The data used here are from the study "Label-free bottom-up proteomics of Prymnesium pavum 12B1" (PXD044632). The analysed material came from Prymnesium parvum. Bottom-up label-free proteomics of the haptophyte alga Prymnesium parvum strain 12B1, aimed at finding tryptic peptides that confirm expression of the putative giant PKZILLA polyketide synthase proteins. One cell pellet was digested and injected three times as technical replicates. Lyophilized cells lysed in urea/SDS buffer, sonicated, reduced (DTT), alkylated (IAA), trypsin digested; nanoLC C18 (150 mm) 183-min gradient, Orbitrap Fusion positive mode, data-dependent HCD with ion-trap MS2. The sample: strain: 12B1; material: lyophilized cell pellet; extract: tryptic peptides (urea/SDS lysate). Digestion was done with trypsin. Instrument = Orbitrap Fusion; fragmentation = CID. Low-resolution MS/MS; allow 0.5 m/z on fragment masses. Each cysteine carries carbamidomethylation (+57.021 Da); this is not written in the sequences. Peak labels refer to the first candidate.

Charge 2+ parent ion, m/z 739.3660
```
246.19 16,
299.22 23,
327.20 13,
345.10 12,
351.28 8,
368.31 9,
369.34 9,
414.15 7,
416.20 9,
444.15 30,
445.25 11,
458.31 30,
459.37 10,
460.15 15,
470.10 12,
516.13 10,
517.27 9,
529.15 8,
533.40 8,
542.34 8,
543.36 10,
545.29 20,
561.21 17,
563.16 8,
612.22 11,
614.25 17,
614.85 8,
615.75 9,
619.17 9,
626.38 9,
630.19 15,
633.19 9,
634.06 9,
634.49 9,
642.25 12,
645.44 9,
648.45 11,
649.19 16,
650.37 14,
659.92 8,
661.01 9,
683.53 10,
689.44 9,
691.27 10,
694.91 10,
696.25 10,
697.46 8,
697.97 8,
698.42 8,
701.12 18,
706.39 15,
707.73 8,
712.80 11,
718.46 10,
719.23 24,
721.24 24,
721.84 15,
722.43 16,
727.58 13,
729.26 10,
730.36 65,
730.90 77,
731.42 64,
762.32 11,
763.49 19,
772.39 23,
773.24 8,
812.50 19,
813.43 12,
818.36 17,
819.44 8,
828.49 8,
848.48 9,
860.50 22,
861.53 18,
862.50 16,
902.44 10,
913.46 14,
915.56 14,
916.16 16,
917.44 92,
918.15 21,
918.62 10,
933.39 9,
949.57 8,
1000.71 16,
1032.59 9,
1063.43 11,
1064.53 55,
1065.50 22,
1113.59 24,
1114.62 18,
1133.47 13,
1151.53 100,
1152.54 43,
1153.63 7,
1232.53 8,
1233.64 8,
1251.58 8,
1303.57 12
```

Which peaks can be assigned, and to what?
246.19 y2 +AR, 345.10 y3 +V, 416.20 y4 +A, 545.29 y5 +E, 860.50 y8 +EGE, 917.44 y9 +G, 1064.53 y10 +F, 1151.53 y11 +S, 327.20 b4, 414.15 b5 +S, 561.21 b6 +F, 933.39 b10, 1133.47 b12 +EA, 1232.53 b13 +V, 1303.57 b14 +A, 543.36 b6-18, 299.22 a4, 533.40 a6, 730.36 parent-18^2, 1065.50 y10 13C, 1152.54 y11 13C

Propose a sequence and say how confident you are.
LGGVSFGEGEEAVAR (confidence 0.99)